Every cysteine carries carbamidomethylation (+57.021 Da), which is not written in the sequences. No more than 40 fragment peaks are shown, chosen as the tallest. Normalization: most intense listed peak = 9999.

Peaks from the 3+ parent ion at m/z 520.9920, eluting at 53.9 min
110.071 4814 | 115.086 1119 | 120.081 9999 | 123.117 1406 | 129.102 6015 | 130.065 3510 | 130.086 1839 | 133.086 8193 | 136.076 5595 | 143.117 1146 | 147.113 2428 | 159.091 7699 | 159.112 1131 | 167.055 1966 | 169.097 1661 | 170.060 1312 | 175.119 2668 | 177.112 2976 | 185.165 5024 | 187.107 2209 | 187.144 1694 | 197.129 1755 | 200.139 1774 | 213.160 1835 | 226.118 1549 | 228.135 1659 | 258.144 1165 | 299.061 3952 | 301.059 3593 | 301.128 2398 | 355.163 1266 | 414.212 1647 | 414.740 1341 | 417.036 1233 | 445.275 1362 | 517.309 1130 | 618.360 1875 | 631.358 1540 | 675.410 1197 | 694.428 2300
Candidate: VLWNILKPLISHK
ID confidence: fairly confident
Other possibilities: none close
Modifications: none; Calculated mass: 1559.9552 Da; Mass error: -0.6 ppm; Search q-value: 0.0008; From protein: Rho GTPase-activating protein 8 (ARHGAP8, P85298); Precursor neutral mass: 1559.954 Da; Residues whose order the peaks leave open: V1-L2, W3-K7, P8-H12
Annotation: y1 +K 147.113, y6 694.428, b2 +VL 213.160, y1-H2O 129.102, y1-NH3 130.086, a2 185.165, int(LWN) 414.212, immonium H 110.071, immonium W 159.091

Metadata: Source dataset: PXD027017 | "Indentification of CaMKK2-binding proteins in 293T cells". Sample species: Homo sapiens. Recorded for this sample: strain: HEK293T; material: cells; genotype: overexpression of Flag-CaMKK2; treatment: pull-down with bait Flag-CaMKK2; extract: anti-Flag immunoprecipitate. Enzymatic digestion was performed using trypsin. Peptides were fragmented with HCD and the spectra were recorded on Q Exactive.